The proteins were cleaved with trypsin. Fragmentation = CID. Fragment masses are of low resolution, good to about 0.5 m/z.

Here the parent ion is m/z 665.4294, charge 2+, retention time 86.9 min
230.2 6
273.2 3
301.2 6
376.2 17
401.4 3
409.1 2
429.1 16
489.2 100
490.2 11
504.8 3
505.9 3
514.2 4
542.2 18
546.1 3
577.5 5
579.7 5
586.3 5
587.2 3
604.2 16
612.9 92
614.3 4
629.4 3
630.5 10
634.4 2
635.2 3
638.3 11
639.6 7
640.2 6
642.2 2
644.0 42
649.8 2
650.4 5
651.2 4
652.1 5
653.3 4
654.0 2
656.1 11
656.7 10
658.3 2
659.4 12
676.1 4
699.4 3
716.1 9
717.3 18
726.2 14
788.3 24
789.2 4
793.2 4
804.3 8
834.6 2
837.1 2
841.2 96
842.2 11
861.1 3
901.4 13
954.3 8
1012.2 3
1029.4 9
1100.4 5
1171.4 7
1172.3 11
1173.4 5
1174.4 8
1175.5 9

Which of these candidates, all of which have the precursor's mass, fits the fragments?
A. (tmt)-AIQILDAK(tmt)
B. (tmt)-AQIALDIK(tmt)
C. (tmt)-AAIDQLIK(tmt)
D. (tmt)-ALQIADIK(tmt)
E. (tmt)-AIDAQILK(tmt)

It is B, (tmt)-AQIALDIK(tmt).

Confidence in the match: confident
Labelled peaks: 489.2 (y2); 841.2 (b6); 612.9 (b4); 788.3 (y5); 717.3 (y4); 542.2 (b3); 376.2 (y1); 429.1 (b2); 604.2 (y3); 726.2 (b5); 901.4 (y6); 490.2 (y2 isotope); 842.2 (b6 isotope); 656.1 (prec-H2O 2+); 1029.4 (y7); 954.3 (b7); 301.2 (b1); 586.3 (y3-H2O); 514.2 (a3); 789.2 (y5 isotope)